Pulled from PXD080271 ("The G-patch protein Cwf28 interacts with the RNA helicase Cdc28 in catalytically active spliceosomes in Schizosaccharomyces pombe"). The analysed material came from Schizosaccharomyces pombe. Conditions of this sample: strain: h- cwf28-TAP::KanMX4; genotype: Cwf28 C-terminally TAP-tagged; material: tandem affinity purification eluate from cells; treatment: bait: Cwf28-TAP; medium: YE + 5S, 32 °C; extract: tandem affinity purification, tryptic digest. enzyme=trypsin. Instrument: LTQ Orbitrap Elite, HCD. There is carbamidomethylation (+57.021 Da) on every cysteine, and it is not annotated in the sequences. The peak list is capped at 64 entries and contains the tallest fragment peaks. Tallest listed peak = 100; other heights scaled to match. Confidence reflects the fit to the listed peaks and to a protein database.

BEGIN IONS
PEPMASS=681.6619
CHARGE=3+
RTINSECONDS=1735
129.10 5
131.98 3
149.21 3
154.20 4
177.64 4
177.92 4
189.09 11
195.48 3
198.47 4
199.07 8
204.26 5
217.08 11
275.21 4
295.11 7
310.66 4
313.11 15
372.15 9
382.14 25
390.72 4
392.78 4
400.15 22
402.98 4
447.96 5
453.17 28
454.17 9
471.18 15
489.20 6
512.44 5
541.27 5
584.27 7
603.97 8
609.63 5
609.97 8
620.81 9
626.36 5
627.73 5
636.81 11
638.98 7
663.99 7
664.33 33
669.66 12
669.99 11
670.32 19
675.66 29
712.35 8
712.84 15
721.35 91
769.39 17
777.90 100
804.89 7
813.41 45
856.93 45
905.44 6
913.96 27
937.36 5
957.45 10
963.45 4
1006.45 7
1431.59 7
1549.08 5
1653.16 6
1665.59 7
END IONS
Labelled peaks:
777.90: y13^2
721.35: y12^2
813.41: y14^2
856.93: y15^2
664.33: y11^2
675.66: precursor-H2O^3
913.96: y16^2
400.15: b4-H2O
769.39: y13-NH3^2
471.18: b5-H2O
313.11: b3-H2O
712.84: y12-NH3^2
217.08: b2
189.09: a2
957.45: y17^2
372.15: int(QNE)
620.81: y10^2
199.07: b2-H2O
712.35: y12-H2O^2
804.89: y14-NH3^2
584.27: b6-H2O
905.44: y16-NH3^2
489.20: b5
129.10: y1-H2O
275.21: y2
Call: ESNSALNSQNEHTEVQKK
Confidence: 99%
Modified residues: none; Mass error: -1.3 ppm; Share of listed intensity explained: 67%; Backbone bonds with an ion: 9 of 17; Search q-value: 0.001; Species: Schizosaccharomyces pombe; Termini: one end was not made by the enzyme